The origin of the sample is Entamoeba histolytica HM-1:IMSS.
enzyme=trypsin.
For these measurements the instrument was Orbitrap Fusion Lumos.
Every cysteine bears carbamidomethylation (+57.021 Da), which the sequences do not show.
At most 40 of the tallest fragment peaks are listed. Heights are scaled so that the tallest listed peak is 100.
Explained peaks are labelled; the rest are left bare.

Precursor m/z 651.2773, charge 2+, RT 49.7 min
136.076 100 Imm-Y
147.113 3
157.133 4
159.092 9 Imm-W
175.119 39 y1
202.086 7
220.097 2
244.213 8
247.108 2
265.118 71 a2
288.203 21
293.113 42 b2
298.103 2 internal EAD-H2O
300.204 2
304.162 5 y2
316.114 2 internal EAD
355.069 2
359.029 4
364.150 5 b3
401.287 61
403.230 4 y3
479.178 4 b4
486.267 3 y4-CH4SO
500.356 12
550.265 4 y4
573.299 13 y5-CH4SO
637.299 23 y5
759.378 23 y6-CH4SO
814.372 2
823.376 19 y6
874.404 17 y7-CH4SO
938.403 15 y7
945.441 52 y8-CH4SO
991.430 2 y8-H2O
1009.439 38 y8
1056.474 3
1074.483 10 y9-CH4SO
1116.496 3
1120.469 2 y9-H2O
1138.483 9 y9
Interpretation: YEADWSM(+15.99)VER
Confidence: very strong
Mods: oxidation on M7 | Chemical formula: C56H80N14O20S | Monoisotopic mass: 1300.5394 Da | Precursor mass error: +0.5 ppm | Bond coverage: 9 of 9 | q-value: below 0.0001 | Species: Entamoeba histolytica | Measured neutral mass: 1300.540 Da | Order not shown by the fragments: none